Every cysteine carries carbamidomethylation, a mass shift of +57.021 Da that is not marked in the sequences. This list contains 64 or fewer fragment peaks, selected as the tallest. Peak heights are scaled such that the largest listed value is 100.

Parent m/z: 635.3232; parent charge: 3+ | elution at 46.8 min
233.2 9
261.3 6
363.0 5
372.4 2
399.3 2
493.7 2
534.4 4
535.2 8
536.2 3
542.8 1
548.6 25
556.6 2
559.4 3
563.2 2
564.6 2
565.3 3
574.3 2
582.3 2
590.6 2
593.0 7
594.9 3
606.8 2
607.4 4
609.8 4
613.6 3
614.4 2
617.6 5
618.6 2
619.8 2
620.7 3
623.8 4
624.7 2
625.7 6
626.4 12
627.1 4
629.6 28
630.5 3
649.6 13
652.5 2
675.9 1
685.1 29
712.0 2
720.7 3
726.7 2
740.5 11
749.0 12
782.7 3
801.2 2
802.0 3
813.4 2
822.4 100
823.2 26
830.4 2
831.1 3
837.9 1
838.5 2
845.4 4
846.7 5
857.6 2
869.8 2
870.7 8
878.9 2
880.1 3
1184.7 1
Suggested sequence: FIFQAIDDNDHGGTIIK
Estimated probability: 99%
Modified residues: none; Mass error: +0.1 ppm; Matched intensity: 57%; Bond coverage: 6 of 16; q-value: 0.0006; Neutral mass: 1902.948 Da
Explained peaks:
233.2	a2
261.3	b2
535.2	y10^2
548.6	y15^3
593.0	y11^2
607.4	b5
629.6	p-H2O^3
649.6	y12^2
685.1	y13^2
749.0	y14^2
822.4	y15^2

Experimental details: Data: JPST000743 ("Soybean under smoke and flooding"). The sample: organism: Glycine max. Peptides were produced with trypsin as the protease. Which instrument? LTQ Orbitrap. Expect fragment mass errors of up to 0.5 m/z.